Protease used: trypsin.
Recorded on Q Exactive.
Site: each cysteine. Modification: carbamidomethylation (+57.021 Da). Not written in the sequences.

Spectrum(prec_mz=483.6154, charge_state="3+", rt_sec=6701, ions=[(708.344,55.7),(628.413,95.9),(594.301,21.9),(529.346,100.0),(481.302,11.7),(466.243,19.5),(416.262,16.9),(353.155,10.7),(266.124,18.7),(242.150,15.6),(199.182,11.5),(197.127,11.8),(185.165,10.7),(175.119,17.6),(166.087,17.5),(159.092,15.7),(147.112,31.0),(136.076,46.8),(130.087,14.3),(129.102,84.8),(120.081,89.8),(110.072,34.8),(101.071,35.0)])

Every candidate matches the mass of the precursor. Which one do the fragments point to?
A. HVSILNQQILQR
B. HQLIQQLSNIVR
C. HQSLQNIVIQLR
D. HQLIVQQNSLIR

HQSLQNIVIQLR, listed as C. Ion matches (b and y): 3 for A, 2 for B, 9 for C and 2 for D.

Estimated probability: 0.99
Peak assignments:
y4 529.346
y5 628.413
b6 708.344
Q immonium 101.071
H immonium 110.072
b5 594.301
b4 466.243
b2 266.124
y1 175.119
y3 416.262
int(LQ) 242.150
b3 353.155